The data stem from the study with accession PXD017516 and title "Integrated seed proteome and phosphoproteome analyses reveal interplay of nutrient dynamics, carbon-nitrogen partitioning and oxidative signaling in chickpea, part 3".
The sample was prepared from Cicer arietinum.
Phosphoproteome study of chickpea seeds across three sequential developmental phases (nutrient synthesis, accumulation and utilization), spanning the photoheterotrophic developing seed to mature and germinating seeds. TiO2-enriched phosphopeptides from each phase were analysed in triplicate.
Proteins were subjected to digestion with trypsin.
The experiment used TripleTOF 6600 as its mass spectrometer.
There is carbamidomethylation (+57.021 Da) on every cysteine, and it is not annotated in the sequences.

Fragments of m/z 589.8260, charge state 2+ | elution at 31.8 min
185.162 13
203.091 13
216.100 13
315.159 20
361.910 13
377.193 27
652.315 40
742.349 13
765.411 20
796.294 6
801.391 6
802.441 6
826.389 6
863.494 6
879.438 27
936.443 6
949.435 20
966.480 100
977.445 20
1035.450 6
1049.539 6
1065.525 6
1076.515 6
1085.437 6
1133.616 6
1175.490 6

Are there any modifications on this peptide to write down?
No modifications to list.

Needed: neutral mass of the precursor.
In daltons, 1177.637, from (m/z − 1.00728) × 2.

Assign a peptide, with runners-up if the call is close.
LVSNLFQMAR [0.90]

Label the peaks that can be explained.
966.480 is y8; 652.315 is y5; 377.193 is y3; 879.438 is y7; 765.411 is y6; 949.435 is y8-NH3; 185.162 is a2; 802.441 is b7; 1065.525 is y9

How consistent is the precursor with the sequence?
A theoretical m/z of 589.8212 puts the error at +8.2 ppm.